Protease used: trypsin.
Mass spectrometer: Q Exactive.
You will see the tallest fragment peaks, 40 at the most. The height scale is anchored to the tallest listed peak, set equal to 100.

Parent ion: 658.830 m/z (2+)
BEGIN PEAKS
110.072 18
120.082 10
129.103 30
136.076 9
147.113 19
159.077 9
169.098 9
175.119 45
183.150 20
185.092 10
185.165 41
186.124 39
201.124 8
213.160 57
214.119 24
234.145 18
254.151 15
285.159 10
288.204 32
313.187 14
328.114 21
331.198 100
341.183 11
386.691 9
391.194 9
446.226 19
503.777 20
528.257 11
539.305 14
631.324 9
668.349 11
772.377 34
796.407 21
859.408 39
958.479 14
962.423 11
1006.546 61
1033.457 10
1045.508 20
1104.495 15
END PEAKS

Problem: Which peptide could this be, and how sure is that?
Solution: GTLSVSPFHTDR, probability 0.99

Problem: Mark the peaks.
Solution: 110.072: H immonium; 120.082: F immonium; 159.077: b2; 175.119: y1; 254.151: b3-H2O; 341.183: b4-H2O; 386.691: y6^2; 391.194: y3; 528.257: y4; 772.377: y6; 859.408: y7; 958.479: y8; 1045.508: y9

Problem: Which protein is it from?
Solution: 26S proteasome regulatory subunit rpn-1 (rpn-1, Q7S8R8), residues 766 to 777.